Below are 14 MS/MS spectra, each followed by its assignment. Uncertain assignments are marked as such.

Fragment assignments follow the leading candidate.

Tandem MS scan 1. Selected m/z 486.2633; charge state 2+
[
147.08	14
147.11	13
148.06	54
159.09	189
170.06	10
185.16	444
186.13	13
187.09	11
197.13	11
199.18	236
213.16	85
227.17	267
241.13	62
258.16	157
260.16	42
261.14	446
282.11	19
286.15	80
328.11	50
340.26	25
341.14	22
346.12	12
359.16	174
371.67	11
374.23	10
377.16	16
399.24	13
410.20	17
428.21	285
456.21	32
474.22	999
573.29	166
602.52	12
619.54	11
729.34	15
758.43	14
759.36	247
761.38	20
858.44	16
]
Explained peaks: 147.11 = y1 +K; 377.16 = y3 +S(+27.99)D; 474.22 = y4 +P; 573.29 = y5 +V; 759.36 = y6 +W; 858.44 = y7 +V; 213.16 = b2 +LV; 399.24 = b3 +W; 359.16 = y3-H2O; 456.21 = y4-H2O; 371.67 = y6-NH3^2+; 185.16 = a2; 197.13 = internal VP; 258.16 = internal VW-CO; 286.15 = internal VW; 328.11 = internal PS(+27.99)D; 159.09 = imm W
Ranked matches:
1) LVWVPS(+27.99)DK	0.85
Modified residues: formylation on S6
Calculated monoisotopic mass: 970.5124 Da
Intensity explained: 63%
Species: Homo sapiens
Order not shown by the fragments: S6-D7

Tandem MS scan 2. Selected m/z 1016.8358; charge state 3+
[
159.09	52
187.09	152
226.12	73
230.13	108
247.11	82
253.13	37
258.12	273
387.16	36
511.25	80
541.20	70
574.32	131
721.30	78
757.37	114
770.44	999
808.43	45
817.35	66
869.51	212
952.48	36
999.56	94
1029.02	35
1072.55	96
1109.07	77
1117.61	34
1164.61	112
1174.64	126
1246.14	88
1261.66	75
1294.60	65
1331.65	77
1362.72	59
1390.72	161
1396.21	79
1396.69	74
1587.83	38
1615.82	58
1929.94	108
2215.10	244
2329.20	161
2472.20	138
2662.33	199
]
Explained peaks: 574.32 = y5; 770.44 = y7 +PV; 869.51 = y8 +V; 1117.61 = y10 +TF; 1174.64 = y11 +G; 1261.66 = y12 +S; 1390.72 = y13 +T(+27.99); 1615.82 = y15 +PQ; 808.43 = y15^2+; 1029.02 = y19^2+; 1072.55 = y20^2+ +S; 2215.10 = y21 +A; 1164.61 = y22^2+ +L; 1246.14 = y23^2+ +Y; 2662.33 = y25 +GN; 1331.65 = y25^2+; 1396.21 = y26^2+ +E; 258.12 = b2 +AW; 387.16 = b3 +E; 721.30 = b6 +GNY; 999.56 = y9-NH3; 541.20 = b5-NH3; 817.35 = b7-NH3; 757.37 = b14-NH3^2+; 230.13 = a2; 226.12 = internal PQ; 511.25 = internal PVANE; 159.09 = imm W
Ranked matches:
1) AWEGNYLASKPDTPQT(+27.99)SGTFVPVANELK	0.60
2) AWEGNYLASKPDT(+27.99)PQTSGTFVPVANELK	0.10
3) AWEGNYLASKPDTPQTS(+27.99)GTFVPVANELK	0.10
Localization is not certain.

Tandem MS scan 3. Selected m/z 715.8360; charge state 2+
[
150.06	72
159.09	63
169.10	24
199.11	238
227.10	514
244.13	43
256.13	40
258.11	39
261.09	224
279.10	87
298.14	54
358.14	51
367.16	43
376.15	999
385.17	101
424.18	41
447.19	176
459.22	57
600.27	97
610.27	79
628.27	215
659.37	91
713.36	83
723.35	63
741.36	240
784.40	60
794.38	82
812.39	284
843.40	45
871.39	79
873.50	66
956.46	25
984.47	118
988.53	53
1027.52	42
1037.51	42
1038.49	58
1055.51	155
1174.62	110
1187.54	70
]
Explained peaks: 150.06 = y1 +M; 279.10 = y2 +E; 376.15 = y3 +P; 447.19 = y4 +A; 1187.54 = y11; 244.13 = b3 +SGV; 871.39 = b9; 984.47 = b10 +I; 1055.51 = b11 +A; 261.09 = y2-H2O; 358.14 = y3-H2O; 1037.51 = b11-H2O; 843.40 = a9; 1027.52 = a11; 169.10 = internal AP; 199.11 = internal PE-CO; 227.10 = internal PE; 256.13 = internal PGT; 298.14 = internal APE; 385.17 = internal PGTE; 628.27 = internal PGTEGW; 159.09 = imm W
Ranked matches:
1) SGVPGTEGWIAPEM	0.90
Modified residues: none
Calculated monoisotopic mass: 1429.6548 Da
Intensity explained: 69%
Species: Homo sapiens
Specificity: one end was not made by the enzyme
Order not shown by the fragments: S1-V3, P4-W9

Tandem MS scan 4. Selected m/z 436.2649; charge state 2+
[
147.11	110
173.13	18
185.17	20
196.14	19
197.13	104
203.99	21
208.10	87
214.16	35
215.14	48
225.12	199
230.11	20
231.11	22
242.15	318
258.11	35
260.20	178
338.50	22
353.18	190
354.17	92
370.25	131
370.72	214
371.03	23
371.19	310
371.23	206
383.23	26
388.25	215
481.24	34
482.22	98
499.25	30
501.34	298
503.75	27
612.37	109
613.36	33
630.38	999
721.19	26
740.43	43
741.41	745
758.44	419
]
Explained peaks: 147.11 = y1 +K; 260.20 = y2 +L; 388.25 = y3 +Q; 501.34 = y4 +I; 630.38 = y5 +E; 758.44 = y6 +Q; 242.15 = b2 +IQ; 370.25 = y3-H2O; 612.37 = y5-H2O; 613.36 = y5-NH3; 740.43 = y6-H2O; 741.41 = y6-NH3; 370.72 = y6-H2O^2+; 225.12 = b2-NH3; 353.18 = b3-H2O; 354.17 = b3-NH3; 214.16 = a2; 230.11 = internal QE-CO; 258.11 = internal QE; 499.25 = internal QEIQ
Ranked matches:
1) IQEIQLK	0.80
2) LQEIQLK	0.20
I/L variants: identical fragment masses.

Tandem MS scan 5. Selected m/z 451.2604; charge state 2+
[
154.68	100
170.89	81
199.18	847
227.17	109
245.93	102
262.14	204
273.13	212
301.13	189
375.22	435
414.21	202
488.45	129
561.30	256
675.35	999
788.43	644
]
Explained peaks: 262.14 = y2 +DK; 375.22 = y3 +L; 561.30 = y4 +W; 675.35 = y5 +N; 788.43 = y6 +I; 227.17 = b2 +II; 199.18 = a2; 273.13 = internal NW-CO; 301.13 = internal NW; 414.21 = internal INW
Ranked matches:
1) IINWLDK	0.99
Modified residues: none
Calculated monoisotopic mass: 900.5069 Da
Intensity explained: 91%
Species: Homo sapiens
Specificity: one end was not made by the enzyme
Order not shown by the fragments: D6-K7

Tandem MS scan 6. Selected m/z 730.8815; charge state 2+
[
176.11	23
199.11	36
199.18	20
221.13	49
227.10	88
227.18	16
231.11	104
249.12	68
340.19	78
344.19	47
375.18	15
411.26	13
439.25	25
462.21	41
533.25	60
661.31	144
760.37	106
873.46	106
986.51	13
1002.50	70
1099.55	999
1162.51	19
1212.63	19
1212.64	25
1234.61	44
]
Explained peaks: 375.18 = y3 +PCR; 462.21 = y4 +S; 533.25 = y5 +A; 661.31 = y6 +Q; 760.37 = y7 +V; 873.46 = y8 +L; 1002.50 = y9 +E; 1099.55 = y10 +P; 1212.64 = y11 +I; 249.12 = b2 +FT; 231.11 = b2-H2O; 344.19 = b3-H2O; 221.13 = a2; 199.11 = internal PE-CO; 227.10 = internal PE; 340.19 = internal IPE; 439.25 = internal PELV
Ranked matches:
1) FTIPELVQASPCR	0.99
Modified residues: none
Calculated monoisotopic mass: 1459.7493 Da
Intensity explained: 92%
Species: Homo sapiens
Specificity: one end was not made by the enzyme
Order not shown by the fragments: F1-T2, P11-R13

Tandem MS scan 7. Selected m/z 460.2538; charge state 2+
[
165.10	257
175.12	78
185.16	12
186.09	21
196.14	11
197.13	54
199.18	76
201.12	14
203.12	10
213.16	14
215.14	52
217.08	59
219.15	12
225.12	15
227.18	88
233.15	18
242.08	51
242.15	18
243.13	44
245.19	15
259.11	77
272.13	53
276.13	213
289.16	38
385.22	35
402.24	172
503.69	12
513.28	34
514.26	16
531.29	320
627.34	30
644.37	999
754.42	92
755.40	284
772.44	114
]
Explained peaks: 175.12 = y1 +R; 289.16 = y2 +N; 402.24 = y3 +L; 531.29 = y4 +E; 644.37 = y5 +L; 772.44 = y6 +Q; 276.13 = b2 +FQ; 272.13 = y2-NH3; 385.22 = y3-NH3; 513.28 = y4-H2O; 514.26 = y4-NH3; 754.42 = y6-H2O; 755.40 = y6-NH3; 259.11 = b2-NH3; 215.14 = internal LE-CO; 225.12 = internal LE-H2O; 242.15 = internal QL; 243.13 = internal LE
Ranked matches:
1) FQLELNR	0.99
Modified residues: none
Calculated monoisotopic mass: 918.4923 Da
Intensity explained: 78%
Specificity: one end was not made by the enzyme
Order not shown by the fragments: none

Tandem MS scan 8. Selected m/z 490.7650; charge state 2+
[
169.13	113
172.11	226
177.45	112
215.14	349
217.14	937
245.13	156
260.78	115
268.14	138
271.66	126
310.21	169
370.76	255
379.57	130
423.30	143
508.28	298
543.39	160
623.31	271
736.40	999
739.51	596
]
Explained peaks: 508.28 = y4; 623.31 = y5 +D; 736.40 = y6 +I; 245.13 = b2 +MI; 217.14 = a2
Ranked matches:
1) MIIDVFSR	0.80

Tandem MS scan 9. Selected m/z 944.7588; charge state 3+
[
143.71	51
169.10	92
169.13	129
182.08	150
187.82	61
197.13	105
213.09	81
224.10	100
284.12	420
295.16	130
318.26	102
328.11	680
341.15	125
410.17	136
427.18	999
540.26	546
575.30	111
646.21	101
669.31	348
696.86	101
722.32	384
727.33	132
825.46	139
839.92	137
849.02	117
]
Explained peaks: 182.08 = y1 +Y; 295.16 = y2 +L; 328.11 = b3 +DDP; 427.18 = b4 +V; 540.26 = b5 +I; 669.31 = b6 +E; 169.10 = internal PA; 169.13 = internal PV-CO; 197.13 = internal PV; 213.09 = internal DP; 284.12 = internal EGP; 341.15 = internal PADG
Ranked matches:
1) DDPVIEGPMYVTEMAFLSDPADGSLY	0.90
Modified residues: none
Calculated monoisotopic mass: 2831.2558 Da
Intensity explained: 69%
Species: Homo sapiens
Specificity: one end was not made by the enzyme
Order not shown by the fragments: D1-P3, G7-S24

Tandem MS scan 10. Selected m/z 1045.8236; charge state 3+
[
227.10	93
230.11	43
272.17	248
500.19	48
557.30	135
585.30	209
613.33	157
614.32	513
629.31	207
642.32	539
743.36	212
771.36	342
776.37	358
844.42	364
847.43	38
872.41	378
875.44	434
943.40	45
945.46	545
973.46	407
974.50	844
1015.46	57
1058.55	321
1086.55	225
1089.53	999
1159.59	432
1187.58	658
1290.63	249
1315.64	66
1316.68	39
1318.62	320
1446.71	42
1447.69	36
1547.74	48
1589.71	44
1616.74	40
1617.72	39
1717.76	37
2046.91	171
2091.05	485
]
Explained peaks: 272.17 = y2 +PR; 557.30 = y5 +PST; 614.32 = y6 +G; 743.36 = y7 +E; 844.42 = y8 +T; 945.46 = y9 +T; 1058.55 = y10 +L; 1159.59 = y11 +T; 1290.63 = y12 +M; 2046.91 = y19; 629.31 = b5; 776.37 = b6 +F; 875.44 = b7 +V; 974.50 = b8 +V; 1089.53 = b9 +D; 1315.64 = b11 +PE; 1717.76 = b15; 1015.46 = y19-NH3^2+; 227.10 = internal PE; 230.11 = internal TQ
Ranked matches:
1) KQDAWFVVDPES(+27.99)GETQMTLTTEGPSTPR	0.30
2) KQDAWFVVDPESGET(+27.99)QMTLTTEGPSTPR	0.25
3) KQDAWFVVDPESGETQMTLTTEGPS(+27.99)TPR	0.10
4) KQDAWFVVDPESGETQMTLTTEGPST(+27.99)PR	0.05
Localization is not certain.

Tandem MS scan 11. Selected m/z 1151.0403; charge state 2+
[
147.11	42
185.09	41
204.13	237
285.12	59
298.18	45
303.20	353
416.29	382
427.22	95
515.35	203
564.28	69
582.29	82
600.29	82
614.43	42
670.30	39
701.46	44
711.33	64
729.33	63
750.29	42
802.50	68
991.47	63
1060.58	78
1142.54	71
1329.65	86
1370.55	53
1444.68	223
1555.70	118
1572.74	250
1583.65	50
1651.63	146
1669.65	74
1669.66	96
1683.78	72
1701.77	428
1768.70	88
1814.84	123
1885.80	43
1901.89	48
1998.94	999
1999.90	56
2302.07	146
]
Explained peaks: 147.11 = y1 +K; 204.13 = y2 +G; 303.20 = y3 +V; 416.29 = y4 +I; 515.35 = y5 +V; 614.43 = y6 +V; 701.46 = y7 +S; 802.50 = y8 +T; 1060.58 = y10 +EE; 1329.65 = y13 +D(-18.01)GD; 1444.68 = y14 +D; 1572.74 = y15 +Q; 1701.77 = y16 +E; 1814.84 = y17 +L; 1901.89 = y18 +S; 1998.94 = y19 +P; 600.29 = b7; 729.33 = b8 +E; 1370.55 = b14; 1885.80 = b19; 1555.70 = y15-NH3; 1683.78 = y16-H2O; 991.47 = y19-NH3^2+; 285.12 = b4-H2O; 582.29 = b7-H2O; 711.33 = b8-H2O; 1669.65 = b17-H2O; 1768.70 = b18-H2O; 1142.54 = precursor-NH3^2+; 185.09 = internal SP; 298.18 = internal PSL; 427.22 = internal PSLE; 670.30 = internal PSLEQD
Ranked matches:
1) AGSSPSLEQDD(-18.01)GDEETSVVIVGK	0.45
2) AGSSPSLEQDDGD(-18.01)EETSVVIVGK	0.35
Localization is not certain.

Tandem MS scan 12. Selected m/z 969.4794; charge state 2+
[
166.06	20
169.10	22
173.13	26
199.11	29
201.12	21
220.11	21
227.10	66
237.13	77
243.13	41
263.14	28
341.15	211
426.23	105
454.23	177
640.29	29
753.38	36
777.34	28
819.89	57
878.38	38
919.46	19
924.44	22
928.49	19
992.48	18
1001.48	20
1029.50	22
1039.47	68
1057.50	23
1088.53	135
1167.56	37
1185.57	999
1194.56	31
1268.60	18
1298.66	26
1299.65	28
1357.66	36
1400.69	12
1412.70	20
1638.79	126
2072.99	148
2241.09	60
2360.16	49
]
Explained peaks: 777.34 = y7; 878.38 = y8 +T; 1088.53 = y10 +PL; 1185.57 = y11 +P; 1298.66 = y12 +L; 1412.70 = y13 +N; 1638.79 = y15 +PE; 819.89 = y15^2+; 640.29 = b6; 753.38 = b7 +L; 227.10 = y2-NH3; 1167.56 = y11-H2O; 341.15 = internal PEN; 454.23 = internal IPEN
Ranked matches:
1) DAIPENLPPLTADFAED(-18.01)K	0.20
2) DAIPENLPPLTAD(-18.01)FAEDK	0.10
3) DAIPENLPPLTADFAE(-18.01)DK	0.05
Localization is not certain.

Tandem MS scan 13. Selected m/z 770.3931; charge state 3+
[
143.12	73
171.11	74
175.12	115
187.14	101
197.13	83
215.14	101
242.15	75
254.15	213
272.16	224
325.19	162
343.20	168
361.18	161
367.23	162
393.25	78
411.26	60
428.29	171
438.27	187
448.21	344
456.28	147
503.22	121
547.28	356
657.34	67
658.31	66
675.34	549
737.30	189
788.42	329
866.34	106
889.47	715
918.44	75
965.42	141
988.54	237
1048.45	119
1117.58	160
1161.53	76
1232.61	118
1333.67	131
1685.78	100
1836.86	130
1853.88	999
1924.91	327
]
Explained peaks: 175.12 = y1 +R; 361.18 = y3 +GE; 448.21 = y4 +S; 547.28 = y5 +V; 675.34 = y6 +Q; 788.42 = y7 +L; 889.47 = y8 +T; 988.54 = y9 +V; 1117.58 = y10 +E; 1232.61 = y11 +D; 1685.78 = y16; 1853.88 = y18 +PA; 1924.91 = y19 +A; 171.11 = b2 +GL; 272.16 = b3 +T; 456.28 = b5 +LA; 658.31 = y6-NH3; 1836.86 = y18-NH3; 918.44 = y18-H2O^2+; 254.15 = b3-H2O; 367.23 = b4-H2O; 438.27 = b5-H2O; 143.12 = a2; 428.29 = a5; 187.14 = internal LT-CO; 197.13 = internal LT-H2O; 215.14 = internal LT; 242.15 = internal LQ; 325.19 = internal TLQ-H2O; 343.20 = internal TLQ
Ranked matches:
1) GLTLAPAD(-18.01)GPTTDEVTLQVSGER	0.80

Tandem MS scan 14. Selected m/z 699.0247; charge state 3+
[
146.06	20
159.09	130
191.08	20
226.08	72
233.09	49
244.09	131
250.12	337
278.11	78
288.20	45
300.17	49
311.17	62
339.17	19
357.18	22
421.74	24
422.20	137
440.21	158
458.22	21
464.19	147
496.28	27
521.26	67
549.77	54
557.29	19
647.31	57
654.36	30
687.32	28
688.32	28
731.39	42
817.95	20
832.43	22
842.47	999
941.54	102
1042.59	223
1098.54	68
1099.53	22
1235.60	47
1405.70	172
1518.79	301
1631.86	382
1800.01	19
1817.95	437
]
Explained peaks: 521.26 = y5; 731.39 = y7 +PL; 832.43 = y8 +T; 1098.54 = y10 +HE; 549.77 = y10^2+; 1235.60 = y11 +H; 1405.70 = y13 +IG; 1518.79 = y14 +L; 1631.86 = y15 +L; 1817.95 = y16 +W; 278.11 = b2 +NY; 464.19 = b3 +W; 250.12 = a2; 300.17 = internal WL; 159.09 = imm W
Ranked matches:
1) NYWLLIGHHETPLSAS(+27.99)TK	0.35
2) NYWLLIGHHETPLS(+27.99)ASTK	0.35
3) NYWLLIGHHETPLSAST(+27.99)K	0.20
Localization is not certain.
Species: Homo sapiens

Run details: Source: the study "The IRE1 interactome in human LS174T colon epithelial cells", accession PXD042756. Sample from Homo sapiens. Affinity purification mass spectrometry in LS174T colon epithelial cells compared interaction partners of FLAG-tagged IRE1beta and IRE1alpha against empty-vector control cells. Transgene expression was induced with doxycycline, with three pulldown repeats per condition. Enzymatic digestion was performed using trypsin. Data were collected on Q Exactive. The peak lists were processed by MaxQuant, which moves fragments of known charge to their 1+ m/z.